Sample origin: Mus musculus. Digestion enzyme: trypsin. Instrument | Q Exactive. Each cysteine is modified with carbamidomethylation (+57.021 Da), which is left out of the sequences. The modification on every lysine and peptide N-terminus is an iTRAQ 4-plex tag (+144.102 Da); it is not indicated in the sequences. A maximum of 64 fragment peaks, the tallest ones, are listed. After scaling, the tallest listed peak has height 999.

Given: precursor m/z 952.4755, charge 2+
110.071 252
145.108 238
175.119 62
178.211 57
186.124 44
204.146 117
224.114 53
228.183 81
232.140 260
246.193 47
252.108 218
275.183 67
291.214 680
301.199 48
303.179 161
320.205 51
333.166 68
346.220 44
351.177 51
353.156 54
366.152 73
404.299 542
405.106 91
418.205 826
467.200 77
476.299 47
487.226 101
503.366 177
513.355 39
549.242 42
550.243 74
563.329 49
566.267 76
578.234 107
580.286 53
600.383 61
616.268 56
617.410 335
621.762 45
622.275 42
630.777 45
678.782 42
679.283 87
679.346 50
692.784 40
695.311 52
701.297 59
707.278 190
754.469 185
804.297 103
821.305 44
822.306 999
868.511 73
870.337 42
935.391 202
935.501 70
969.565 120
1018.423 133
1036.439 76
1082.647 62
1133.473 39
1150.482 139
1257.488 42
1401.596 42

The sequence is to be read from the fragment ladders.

Converting the precursor at m/z 952.4755 (2+) to neutral mass gives 1902.936 Da.

y series read C-terminus first; origin at water plus a proton (19.018):
y1 291.214: +272.196 = K(+144.10)
y2 404.299: +113.085 = L/I
y3 503.366: +99.067 = V
y4 617.410: +114.044 = N
y5 754.469: +137.059 = H
y6 868.511: +114.042 = N
y7 969.565: +101.054 = T
y8 1082.647: +113.082 = L/I
Beyond the last y ion, up to the whole peptide (MH+): 821.30 = a stretch that the mass alone does not identify

b ions, from the N-terminus, starting at a proton (1.007):
b1 232.140: +231.133 = S with the terminal +144.10
b2 303.179: +71.039 = A
b3 418.205: +115.026 = D
b4 578.234: +160.029 = C(+57.02)
b5 707.278: +129.044 = E
b6 822.306: +115.028 = D
b7 935.391: +113.085 = L/I
b8 1036.439: +101.048 = T
b9 1150.482: +114.043 = N
b11 1401.596: +251.114 = a gap that fits H + N (order open)
MH+ minus water minus the last b ion: 484.34 = a stretch that the mass alone does not identify

We match the spectrum to SADCEDITNHNVLK, calculated mass 1902.935 Da. Caveat: nothing in these steps tells L from I.

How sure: 99%
Annotation: {"b6+": 822.306, "b3+": 418.205, "y1+": 291.214, "y2+": 404.299, "y4+": 617.410, "b1+": 232.140, "immonium H": 110.071, "cleaved tag": 145.108, "internal NH": 252.108, "b7+": 935.391, "b5+": 707.278, "y5+": 754.469, "y3+": 503.366, "b2+": 303.179, "b9+": 1150.482, "b8-H2O+": 1018.423, "y7+": 969.565, "a1+": 204.146, "b4+": 578.234, "b6-H2O+": 804.297, "internal DCE": 405.106, "a5+": 679.283, "internal TNHN": 467.200, "b8+": 1036.439, "a4+": 550.243, "y6+": 868.511, "internal NHN": 366.152, "a2+": 275.183, "y8+": 1082.647, "y4-NH3+": 600.383, "b11++": 701.297, "internal TNH": 353.156, "internal NH-CO": 224.114, "internal HNV": 351.177, "b11+": 1401.596, "b11-NH3++": 692.784}